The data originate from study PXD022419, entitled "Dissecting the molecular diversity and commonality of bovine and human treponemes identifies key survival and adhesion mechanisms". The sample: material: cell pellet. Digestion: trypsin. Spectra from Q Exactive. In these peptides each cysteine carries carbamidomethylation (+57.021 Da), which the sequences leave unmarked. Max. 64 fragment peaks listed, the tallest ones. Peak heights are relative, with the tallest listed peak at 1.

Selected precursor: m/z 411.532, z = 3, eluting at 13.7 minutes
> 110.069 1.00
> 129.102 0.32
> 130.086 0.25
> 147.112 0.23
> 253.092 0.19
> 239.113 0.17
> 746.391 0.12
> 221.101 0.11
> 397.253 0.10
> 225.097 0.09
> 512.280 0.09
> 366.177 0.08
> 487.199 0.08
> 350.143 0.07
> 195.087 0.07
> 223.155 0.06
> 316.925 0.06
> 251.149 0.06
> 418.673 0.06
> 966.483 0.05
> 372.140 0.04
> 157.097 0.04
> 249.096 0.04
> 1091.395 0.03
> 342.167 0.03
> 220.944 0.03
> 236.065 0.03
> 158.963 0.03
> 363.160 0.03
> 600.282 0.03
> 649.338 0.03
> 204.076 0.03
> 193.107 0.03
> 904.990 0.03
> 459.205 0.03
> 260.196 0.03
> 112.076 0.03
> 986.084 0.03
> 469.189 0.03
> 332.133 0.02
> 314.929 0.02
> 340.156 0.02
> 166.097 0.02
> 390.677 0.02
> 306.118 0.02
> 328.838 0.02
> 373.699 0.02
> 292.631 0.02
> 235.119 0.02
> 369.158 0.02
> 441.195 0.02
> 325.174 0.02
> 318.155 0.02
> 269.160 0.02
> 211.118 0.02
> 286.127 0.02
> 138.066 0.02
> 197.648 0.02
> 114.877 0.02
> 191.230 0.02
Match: M[Oxidation]THTPHDHLK (prob. 0.99)
Calculated mass: 1231.5768 Da
Matched intensity: 79%
Source protein: Ornithine carbamoyltransferase (HMPREF9195_01151, A0AA87TEX5)
Location: 36-45
Precursor neutral mass: 1231.574 Da
Annotated peaks: immonium H at 110.069; y1-H2O at 129.102; y1-NH3 at 130.086; y1 at 147.112; int TH-CO at 211.118; int TH-H2O at 221.101; int HL-CO at 223.155; int HD-CO at 225.097; int PH at 235.119; int TH at 239.113; int HL at 251.149; int HD at 253.092; y2 at 260.196; b5++ at 292.631; y5++ at 325.174; y8+++ at 328.838; int PHD at 350.143; int DHL at 366.177; y6++ at 373.699; y3 at 397.253; b7++ at 418.673; b4-H2O at 469.189; b4 at 487.199; y4 at 512.280; int PHDHL at 600.282; y5 at 649.338; y6 at 746.391; y8-H2O at 966.483